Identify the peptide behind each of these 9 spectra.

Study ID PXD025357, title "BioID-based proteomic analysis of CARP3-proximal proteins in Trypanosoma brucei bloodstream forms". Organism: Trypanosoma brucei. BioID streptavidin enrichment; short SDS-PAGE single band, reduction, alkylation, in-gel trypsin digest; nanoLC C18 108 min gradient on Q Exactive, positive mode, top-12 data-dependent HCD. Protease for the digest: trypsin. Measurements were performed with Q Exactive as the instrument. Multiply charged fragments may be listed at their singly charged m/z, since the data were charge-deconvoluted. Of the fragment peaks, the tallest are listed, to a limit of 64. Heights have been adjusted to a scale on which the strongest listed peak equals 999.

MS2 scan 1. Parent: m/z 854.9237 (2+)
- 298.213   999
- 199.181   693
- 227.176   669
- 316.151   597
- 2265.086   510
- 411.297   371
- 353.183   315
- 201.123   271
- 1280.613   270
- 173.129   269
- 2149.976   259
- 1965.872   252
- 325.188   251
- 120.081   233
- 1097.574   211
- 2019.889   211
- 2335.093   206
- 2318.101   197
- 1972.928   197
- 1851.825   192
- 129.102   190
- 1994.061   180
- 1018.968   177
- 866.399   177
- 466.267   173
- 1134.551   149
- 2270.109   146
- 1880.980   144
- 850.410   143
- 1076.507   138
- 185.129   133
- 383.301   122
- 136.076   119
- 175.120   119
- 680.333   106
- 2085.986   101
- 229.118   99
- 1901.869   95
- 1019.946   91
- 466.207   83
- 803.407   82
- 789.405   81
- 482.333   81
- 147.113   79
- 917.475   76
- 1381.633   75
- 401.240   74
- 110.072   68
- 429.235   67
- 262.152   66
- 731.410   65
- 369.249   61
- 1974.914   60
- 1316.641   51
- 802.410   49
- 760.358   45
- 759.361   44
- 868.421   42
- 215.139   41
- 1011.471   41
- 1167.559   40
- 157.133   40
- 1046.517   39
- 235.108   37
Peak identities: 147.113 y1 +K; 917.475 y7; 1046.517 y8 +E; 1280.613 y10 +FS; 201.123 b2 +SL; 316.151 b3 +D; 429.235 b4 +L; 129.102 y1-H2O; 802.410 y13-H2O^2; 173.129 a2; 401.240 a4; 120.081 Imm-F
Interpretation: SLDLFSEQWDELVK
Assignment confidence: high
Elemental formula: C78H117N17O26; From protein: Protein kinase, putative (Tb10.100.0230, Q38CK3); Position in protein: 28-41

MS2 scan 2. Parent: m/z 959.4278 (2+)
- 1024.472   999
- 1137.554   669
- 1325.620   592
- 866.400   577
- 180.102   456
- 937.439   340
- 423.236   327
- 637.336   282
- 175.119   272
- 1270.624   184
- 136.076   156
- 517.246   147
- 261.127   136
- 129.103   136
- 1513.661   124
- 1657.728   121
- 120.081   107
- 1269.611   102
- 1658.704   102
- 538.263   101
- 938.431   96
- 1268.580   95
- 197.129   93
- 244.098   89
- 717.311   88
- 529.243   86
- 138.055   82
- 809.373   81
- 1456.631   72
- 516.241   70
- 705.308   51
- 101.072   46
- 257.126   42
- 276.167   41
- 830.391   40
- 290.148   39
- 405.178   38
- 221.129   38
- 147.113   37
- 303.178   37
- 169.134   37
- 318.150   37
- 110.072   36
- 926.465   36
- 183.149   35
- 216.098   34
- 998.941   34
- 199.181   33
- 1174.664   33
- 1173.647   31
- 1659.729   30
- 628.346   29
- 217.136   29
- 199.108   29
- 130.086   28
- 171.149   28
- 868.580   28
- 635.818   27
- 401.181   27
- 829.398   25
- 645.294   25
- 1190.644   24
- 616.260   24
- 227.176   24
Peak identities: 175.119 y1 +R; 276.167 y2 +T; 423.236 y3 +F; 538.263 y4 +D; 637.336 y5 +V; 809.373 y7 +GD; 866.400 y8 +G; 937.439 y9 +A; 1024.472 y10 +S; 1137.554 y11 +L; 1268.580 y12 +M; 1325.620 y13 +G; 1513.661 y15 +GM; 1657.728 y17 +GS; 261.127 b2 +LM(ox); 318.150 b3 +G; 405.178 b4 +S; 197.129 b2-CH4SO; 529.243 b6-CH4SO; 717.311 b8-CH4SO; 830.391 b9-CH4SO; 216.098 int(SAG); 120.081 Imm-F
Interpretation: LM(ox)GSGMGMLSAGGDVDFTR
Assignment confidence: high
Elemental formula: C78H128N22O28S3; From protein: STI1 domain-containing protein (Tb06.4F7.320, Q585Z8); Position in protein: 325-343

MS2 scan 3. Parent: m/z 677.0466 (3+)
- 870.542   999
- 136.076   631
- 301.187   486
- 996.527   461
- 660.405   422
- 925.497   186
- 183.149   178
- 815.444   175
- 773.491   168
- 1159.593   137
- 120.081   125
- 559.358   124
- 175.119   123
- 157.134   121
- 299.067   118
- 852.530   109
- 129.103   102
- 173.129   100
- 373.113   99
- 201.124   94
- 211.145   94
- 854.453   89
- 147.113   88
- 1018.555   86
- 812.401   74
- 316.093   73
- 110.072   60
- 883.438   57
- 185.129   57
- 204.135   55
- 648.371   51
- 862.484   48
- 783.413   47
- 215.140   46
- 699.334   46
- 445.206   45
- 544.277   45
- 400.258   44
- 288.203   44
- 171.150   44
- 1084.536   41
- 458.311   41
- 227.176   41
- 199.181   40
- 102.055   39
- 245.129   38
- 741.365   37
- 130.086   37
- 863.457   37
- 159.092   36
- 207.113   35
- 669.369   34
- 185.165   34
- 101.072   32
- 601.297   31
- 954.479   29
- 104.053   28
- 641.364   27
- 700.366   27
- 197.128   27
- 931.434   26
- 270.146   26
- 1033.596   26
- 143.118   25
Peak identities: 175.119 y1 +R; 288.203 y2 +I; 458.311 y4 +AV; 559.358 y5 +T; 660.405 y6 +T; 773.491 y7 +L; 870.542 y8 +P; 1033.596 y9 +Y; 185.129 b2 +AI; 669.369 b6; 783.413 b7 +N; 854.453 b8 +A; 925.497 b9 +A; 996.527 b10 +A; 1159.593 b11 +Y; 852.530 y8-H2O; 157.134 a2; 173.129 int(LS-CO); 183.149 int(PL-CO); 197.128 int(LT-H2O); 199.181 int(IL-CO); 201.124 int(LS); 211.145 int(PL); 215.140 int(LT); 227.176 int(IL); 110.072 Imm-H; 120.081 Imm-F; 136.076 Imm-Y
Interpretation: AILSFHNAAAYPLTTAVIR
Assignment confidence: high
Elemental formula: C94H149N25O25; From protein: Uncharacterized protein (Tb09.211.0090, Q38EF2); Position in protein: 124-142

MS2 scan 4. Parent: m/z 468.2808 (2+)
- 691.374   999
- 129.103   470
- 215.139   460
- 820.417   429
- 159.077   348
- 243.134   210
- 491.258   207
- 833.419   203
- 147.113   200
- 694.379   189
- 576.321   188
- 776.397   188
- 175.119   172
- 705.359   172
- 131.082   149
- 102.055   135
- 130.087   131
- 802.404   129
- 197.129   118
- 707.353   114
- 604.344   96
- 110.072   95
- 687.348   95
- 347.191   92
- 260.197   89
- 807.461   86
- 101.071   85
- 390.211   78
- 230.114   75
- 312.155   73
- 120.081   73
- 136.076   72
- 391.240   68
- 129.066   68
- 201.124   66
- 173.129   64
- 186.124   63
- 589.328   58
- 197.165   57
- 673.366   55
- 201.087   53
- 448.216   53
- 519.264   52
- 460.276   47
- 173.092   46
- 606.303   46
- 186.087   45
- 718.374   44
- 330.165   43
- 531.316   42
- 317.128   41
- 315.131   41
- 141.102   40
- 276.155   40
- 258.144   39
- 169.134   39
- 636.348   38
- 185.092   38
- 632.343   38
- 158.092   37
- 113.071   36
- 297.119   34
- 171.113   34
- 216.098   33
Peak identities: 147.113 y1 +K; 276.155 y2 +E; 347.191 y3 +A; 460.276 y4 +L; 531.316 y5 +A; 694.379 y6 +Y; 807.461 y7 +I; 129.103 y1-H2O; 130.087 y1-NH3; 258.144 y2-H2O; 330.165 y3-NH3; 102.055 Imm-E; 136.076 Imm-Y
Interpretation: KIYALAEK
Assignment confidence: fairly high
Elemental formula: C44H74N10O12; From protein: CAAX prenyl protease (Tb09.211.0680, Q38E89); Position in protein: 224-231

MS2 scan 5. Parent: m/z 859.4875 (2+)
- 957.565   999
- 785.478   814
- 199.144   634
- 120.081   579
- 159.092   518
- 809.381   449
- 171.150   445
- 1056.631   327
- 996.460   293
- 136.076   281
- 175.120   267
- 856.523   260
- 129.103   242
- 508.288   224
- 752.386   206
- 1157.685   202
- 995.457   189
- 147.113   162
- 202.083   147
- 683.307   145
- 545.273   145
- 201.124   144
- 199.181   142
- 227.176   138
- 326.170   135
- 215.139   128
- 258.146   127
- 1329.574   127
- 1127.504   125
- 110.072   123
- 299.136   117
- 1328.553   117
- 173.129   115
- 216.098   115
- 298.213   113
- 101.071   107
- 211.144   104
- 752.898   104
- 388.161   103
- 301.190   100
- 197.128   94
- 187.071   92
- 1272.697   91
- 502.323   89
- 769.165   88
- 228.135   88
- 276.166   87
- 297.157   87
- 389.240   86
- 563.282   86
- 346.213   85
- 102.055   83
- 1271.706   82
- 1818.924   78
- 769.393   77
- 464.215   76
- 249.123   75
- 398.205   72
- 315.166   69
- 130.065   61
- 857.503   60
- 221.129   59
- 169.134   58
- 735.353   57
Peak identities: 147.113 y1 +K; 389.240 y3 +LE; 502.323 y4 +L; 785.478 y7 +PSV; 856.523 y8 +A; 957.565 y9 +T; 1056.631 y10 +V; 1157.685 y11 +T; 199.144 b2 +VV; 346.213 b3 +F; 129.103 y1-H2O; 258.146 y2-H2O; 171.150 a2; 173.129 int(TV-CO); 199.181 int(LL-CO); 201.124 int(TV); 216.098 int(TN); 221.129 int(FT-CO); 227.176 int(LL); 249.123 int(FT); 297.157 int(NTV-H2O); 315.166 int(NTV); 464.215 int(FTNT); 102.055 Imm-E; 120.081 Imm-F
Interpretation: VVFTNTVTAPSVLLEK
Assignment confidence: high
Elemental formula: C79H132N18O24; From protein: Uncharacterized protein (Tb09.211.0610, Q38E96); Position in protein: 33-48

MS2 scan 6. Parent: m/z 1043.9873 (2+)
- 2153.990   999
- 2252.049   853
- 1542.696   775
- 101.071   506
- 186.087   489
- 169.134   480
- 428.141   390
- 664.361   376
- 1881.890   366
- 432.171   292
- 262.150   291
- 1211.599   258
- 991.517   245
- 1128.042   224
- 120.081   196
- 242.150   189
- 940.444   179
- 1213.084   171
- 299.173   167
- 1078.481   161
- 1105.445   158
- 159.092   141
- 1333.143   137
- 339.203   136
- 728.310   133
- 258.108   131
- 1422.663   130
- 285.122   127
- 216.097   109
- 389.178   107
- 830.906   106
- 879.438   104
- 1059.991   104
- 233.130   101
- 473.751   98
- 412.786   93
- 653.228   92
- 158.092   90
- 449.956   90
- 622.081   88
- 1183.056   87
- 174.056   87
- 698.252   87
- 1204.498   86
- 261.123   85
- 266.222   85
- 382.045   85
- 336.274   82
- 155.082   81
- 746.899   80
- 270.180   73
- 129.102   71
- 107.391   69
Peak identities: 262.150 y2 +SR; 728.310 y6; 1105.445 y9 +FDD; 1204.498 y10 +V; 1542.696 y13 +PLQ; 432.171 b4; 158.092 y1-NH3; 285.122 b3-H2O; 101.071 Imm-Q; 120.081 Imm-F
Interpretation: SSQELPLQVFDDTSYDSR
Assignment confidence: fairly high
Elemental formula: C89H135N23O35; From protein: Dynein heavy chain, putative (Tb11.01.0390, Q384K3); Position in protein: 133-150

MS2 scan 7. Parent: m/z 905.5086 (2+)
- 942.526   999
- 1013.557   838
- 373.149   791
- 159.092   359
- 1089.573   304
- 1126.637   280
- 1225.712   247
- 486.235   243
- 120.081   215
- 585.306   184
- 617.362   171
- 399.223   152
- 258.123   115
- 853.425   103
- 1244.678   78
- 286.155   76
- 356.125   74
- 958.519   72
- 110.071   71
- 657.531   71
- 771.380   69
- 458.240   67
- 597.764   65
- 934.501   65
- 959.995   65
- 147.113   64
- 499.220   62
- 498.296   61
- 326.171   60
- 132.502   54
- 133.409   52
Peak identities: 147.113 y1 +K; 617.362 y6; 942.526 y9 +PLD; 1013.557 y10 +A; 1126.637 y11 +I; 1225.712 y12 +V; 258.123 b2 +WA; 373.149 b3 +D; 486.235 b4 +I; 585.306 b5 +V; 458.240 a4; 326.171 int(PLD); 399.223 int(ADIV); 159.092 Imm-W
Interpretation: WADIVVIAPLDANTLAK
Assignment confidence: high
Elemental formula: C84H136N20O24; From protein: Flavoprotein domain-containing protein (Tb06.5F5.610, Q583P0); Position in protein: 89-105

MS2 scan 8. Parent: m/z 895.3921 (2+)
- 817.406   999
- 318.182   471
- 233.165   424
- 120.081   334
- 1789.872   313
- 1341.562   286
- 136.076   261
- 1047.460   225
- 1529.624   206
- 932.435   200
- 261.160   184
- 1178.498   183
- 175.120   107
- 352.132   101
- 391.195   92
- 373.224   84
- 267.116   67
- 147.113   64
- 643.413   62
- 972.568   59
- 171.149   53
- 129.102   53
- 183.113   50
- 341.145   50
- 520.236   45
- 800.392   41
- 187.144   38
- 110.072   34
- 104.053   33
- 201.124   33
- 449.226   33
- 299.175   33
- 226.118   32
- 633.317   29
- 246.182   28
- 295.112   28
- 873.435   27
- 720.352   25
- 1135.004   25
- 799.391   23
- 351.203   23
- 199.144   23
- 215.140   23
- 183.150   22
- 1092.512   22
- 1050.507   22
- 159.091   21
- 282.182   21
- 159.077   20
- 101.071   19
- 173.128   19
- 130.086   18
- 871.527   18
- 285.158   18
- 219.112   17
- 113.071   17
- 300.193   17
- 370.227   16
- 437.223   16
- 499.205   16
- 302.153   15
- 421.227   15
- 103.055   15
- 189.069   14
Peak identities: 175.120 y1 +R; 391.195 y3 +SE; 520.236 y4 +E; 633.317 y5 +L; 720.352 y6 +S; 817.406 y7 +P; 932.435 y8 +D; 1047.460 y9 +D; 1178.498 y10 +M; 1341.562 y11 +Y; 1529.624 y13 +GM; 261.160 b2 +FI; 318.182 b3 +G; 449.226 b4 +M; 799.391 y7-H2O; 233.165 a2; 421.227 a4; 173.128 int(SL-CO); 183.113 int(SL-H2O); 189.069 int(GM); 201.124 int(SL); 267.116 int(MY-CO); 295.112 int(MY); 302.153 int(IGM); 352.132 int(GMY); 104.053 Imm-M; 120.081 Imm-F; 136.076 Imm-Y
Interpretation: FIGMYMDDPSLESER
Assignment confidence: high
Elemental formula: C77H116N18O27S2; From protein: Heat shock protein, putative (Tb10.389.0880, Q388X2); Position in protein: 70-84

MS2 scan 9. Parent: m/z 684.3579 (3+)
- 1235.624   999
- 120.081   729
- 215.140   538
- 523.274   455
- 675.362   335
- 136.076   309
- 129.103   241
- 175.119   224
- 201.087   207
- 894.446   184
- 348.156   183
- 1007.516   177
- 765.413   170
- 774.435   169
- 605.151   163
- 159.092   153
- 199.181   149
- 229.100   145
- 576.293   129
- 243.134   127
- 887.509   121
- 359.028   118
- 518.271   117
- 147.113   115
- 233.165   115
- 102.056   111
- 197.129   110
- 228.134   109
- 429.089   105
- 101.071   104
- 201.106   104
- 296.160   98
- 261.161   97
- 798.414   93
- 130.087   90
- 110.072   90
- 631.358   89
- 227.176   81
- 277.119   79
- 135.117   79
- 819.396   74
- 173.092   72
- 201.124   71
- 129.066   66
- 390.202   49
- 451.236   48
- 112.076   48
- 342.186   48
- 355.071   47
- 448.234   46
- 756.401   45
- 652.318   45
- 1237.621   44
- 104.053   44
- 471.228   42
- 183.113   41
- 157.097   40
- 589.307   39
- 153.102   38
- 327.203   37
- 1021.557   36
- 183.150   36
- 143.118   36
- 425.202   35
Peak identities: 175.119 y1 +R; 523.274 y4 +PHN; 652.318 y5 +E; 894.446 y7 +EL; 1235.624 y10 +PML; 243.134 b2 +EI; 296.160 b3-H2O; 425.202 b4-H2O; 102.056 a1; 215.140 a2; 173.092 int(AE-CO); 199.181 int(LL-CO); 201.087 int(AE); 201.106 int(PM-CO); 227.176 int(LL); 229.100 int(PM); 233.165 int(FL-CO); 261.161 int(FL); 277.119 int(EF); 342.186 int(LPM); 348.156 int(AEF); 390.202 int(EFL); 471.228 int(PMLE); 104.053 Imm-M; 110.072 Imm-H; 120.081 Imm-F
Interpretation: EIAEFLLPMLELEPHNR
Assignment confidence: high
Elemental formula: C93H147N23O27S; From protein: non-specific serine/threonine protein kinase (Tb06.30P15.520, Q586G9); Position in protein: 541-557